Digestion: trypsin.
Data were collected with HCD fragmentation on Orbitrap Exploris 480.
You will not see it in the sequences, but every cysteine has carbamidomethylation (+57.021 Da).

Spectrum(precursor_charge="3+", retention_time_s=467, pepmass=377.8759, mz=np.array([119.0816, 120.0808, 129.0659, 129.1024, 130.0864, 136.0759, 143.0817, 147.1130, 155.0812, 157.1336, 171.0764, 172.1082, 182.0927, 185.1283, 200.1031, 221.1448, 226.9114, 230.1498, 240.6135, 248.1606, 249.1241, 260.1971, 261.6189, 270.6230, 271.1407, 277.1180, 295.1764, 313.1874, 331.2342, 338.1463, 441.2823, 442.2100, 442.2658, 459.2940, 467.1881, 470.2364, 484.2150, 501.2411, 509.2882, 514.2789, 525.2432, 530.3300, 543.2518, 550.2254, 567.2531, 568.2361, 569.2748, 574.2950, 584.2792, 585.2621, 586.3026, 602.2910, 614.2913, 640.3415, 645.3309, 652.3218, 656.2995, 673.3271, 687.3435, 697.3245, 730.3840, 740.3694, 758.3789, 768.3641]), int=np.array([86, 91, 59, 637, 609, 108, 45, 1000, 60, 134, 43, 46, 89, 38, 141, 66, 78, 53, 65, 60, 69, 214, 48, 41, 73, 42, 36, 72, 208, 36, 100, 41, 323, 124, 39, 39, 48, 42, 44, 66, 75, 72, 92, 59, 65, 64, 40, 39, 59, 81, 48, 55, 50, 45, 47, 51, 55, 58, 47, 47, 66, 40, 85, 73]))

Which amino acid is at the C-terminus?
It is lysine (K).

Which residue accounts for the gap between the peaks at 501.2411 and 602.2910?
Peak-to-peak difference 101.0499; matches threonine (T), residue mass 101.0477.

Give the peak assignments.
y1-H2O	129.1024
y1-NH3	130.0864
y1	147.1130
int AI-CO	157.1336
int AQ-CO	172.1082
int AI	185.1283
int AQ	200.1031
y4^2+	230.1498
y2	260.1971
int AQA	271.1407
int QAI	313.1874
y3	331.2342
y4-H2O	441.2823
y4-NH3	442.2658
y4	459.2940
b4-NH3	484.2150
b4	501.2411
y9^2+	509.2882
y5	530.3300
a5	574.2950
b5-H2O	584.2792
b5-NH3	585.2621
b5	602.2910
a6	645.3309
b6-NH3	656.2995
b6	673.3271

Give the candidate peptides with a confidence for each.
NTRETAQAIK
How sure: confident

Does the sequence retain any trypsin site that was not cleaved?
Missed sites: 1, after R3.

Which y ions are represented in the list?
y1, y2, y3, y4, y5 and y9.